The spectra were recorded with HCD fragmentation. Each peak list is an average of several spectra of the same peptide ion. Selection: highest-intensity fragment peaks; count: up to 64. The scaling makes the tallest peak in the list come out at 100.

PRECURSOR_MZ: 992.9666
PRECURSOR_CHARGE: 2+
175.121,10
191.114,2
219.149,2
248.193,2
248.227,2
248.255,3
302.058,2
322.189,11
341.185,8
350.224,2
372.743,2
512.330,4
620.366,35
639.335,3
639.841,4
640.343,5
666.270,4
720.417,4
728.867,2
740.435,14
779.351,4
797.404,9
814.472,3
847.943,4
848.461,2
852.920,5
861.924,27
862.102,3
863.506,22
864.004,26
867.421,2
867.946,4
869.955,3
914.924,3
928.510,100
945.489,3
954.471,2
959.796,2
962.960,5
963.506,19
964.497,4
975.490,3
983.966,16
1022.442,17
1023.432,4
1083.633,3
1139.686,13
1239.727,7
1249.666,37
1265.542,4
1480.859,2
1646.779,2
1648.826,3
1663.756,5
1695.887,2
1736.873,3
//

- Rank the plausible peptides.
  FDEHHLGADGADRIEFR
Probability correct: 0.99

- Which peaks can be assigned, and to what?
  y1 175.121; y2 322.189; b5 666.270; y5 720.417; y13^2 728.867; b6 779.351; y14^2 797.404; y15-H2O^2 852.920; y15^2 861.924; y8-H2O 945.489; y8 963.506; y8 iso1 964.497; parent-H2O^2 983.966; b9 1022.442; b9 iso1 1023.432; b12 1265.542; b15 1663.756

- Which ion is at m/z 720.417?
  m/z 720.417, ion y5, the last 5 residues (RIEFR), charge 1+.

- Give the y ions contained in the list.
  y1, y2, y5, y8, y13, y14 and y15.

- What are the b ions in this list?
  b5, b6, b9, b12 and b15.